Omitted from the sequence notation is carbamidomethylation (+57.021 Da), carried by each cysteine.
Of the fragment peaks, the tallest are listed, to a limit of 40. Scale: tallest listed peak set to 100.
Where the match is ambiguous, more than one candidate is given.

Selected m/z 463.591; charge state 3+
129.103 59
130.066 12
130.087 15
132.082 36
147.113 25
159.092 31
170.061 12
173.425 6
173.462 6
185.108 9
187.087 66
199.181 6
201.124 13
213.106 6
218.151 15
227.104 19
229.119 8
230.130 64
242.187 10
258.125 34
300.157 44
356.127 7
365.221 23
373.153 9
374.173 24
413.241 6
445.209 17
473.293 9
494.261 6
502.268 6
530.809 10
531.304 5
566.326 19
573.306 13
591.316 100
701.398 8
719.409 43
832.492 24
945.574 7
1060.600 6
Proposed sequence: AWADLLKPEFAK
Confidence: 0.99
Calculated monoisotopic mass: 1387.7500 Da | Bonds covered: 10 of 11 | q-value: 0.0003 | From protein: DUF1858 domain-containing protein (HMPREF0397_1696, D5RER1) | Protein positions: 218-229 | Species: Fusobacterium nucleatum | Observed mass: 1387.751 Da | Stretches of unproven order: A1-W2
Ion assignments:
129.103 y1-H2O
130.087 y1-NH3
147.113 y1
159.092 Imm-W
201.124 y2-NH3
218.151 y2
227.104 PE internal
229.119 DL internal
230.130 a2
242.187 LK internal
258.125 b2
300.157 ADL internal
365.221 y3
373.153 WAD internal
374.173 PEF internal
413.241 ADLL internal
445.209 PEFA internal
473.293 y8²⁺
494.261 y4
502.268 KPEF internal
530.809 y9²⁺
566.326 y10²⁺
573.306 y5-H2O
591.316 y5
701.398 y6-H2O
719.409 y6
832.492 y7
945.574 y8
1060.600 y9

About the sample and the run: Taxon: Fusobacterium nucleatum subsp. nucleatum ATCC 23726. Experimental condition: strain: ATCC 23726. The digestion used trypsin. The mass spectrometer used was Orbitrap Fusion, with HCD as the fragmentation method.